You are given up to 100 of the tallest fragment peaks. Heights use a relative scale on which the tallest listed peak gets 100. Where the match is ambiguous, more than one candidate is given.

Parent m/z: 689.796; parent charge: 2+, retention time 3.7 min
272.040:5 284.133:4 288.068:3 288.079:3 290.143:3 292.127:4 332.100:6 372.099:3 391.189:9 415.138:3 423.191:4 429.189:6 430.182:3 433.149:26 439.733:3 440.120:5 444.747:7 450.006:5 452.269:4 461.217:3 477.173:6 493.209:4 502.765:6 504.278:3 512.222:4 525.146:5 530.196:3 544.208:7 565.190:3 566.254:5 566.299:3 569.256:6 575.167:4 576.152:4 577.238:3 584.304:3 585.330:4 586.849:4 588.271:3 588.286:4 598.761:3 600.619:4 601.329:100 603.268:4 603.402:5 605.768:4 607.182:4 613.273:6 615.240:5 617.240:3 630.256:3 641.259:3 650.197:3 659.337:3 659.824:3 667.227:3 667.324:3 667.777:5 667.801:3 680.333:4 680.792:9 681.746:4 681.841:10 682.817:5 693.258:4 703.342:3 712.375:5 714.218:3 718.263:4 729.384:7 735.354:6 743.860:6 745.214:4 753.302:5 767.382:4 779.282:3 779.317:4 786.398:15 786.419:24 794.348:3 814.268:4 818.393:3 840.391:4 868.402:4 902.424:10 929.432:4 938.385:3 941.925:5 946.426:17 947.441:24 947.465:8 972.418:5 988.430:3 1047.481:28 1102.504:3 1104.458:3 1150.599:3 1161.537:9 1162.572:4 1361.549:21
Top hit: [Carbamidomethyl]-C[Carbamidomethyl]NTC[Carbamidomethyl]GQPITDR
Match confidence: 90%
Mods: carbamidomethylation on the N-terminus, carbamidomethylation on C1 and carbamidomethylation on C4
Calculated mass: 1377.5765 Da
Explained intensity: 41%
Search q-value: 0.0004
Source protein: Zyxin (Zyx, Q62523)
Organism: Mus musculus
Measured neutral mass: 1377.577 Da
Ion assignments: 290.143 y2; 332.100 b2; 391.189 y3; 415.138 b3-H2O; 433.149 b3; 504.278 y4; 575.167 b4-H2O; 576.152 b4-NH3; 584.304 y5-NH3; 601.329 y5; 650.197 b5; 680.792 parent-H2O(2+); 712.375 y6-NH3; 729.384 y6; 786.419 y7; 929.432 y8-NH3; 946.426 y8; 1047.481 y9; 1161.537 y10

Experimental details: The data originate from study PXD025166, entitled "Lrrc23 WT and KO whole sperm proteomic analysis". The sample was prepared from Mus musculus. The sample: material: sperm; genotype: wild type; extract: urea lysate, trypsin digest. The protease used was trypsin. Run on timsTOF Pro.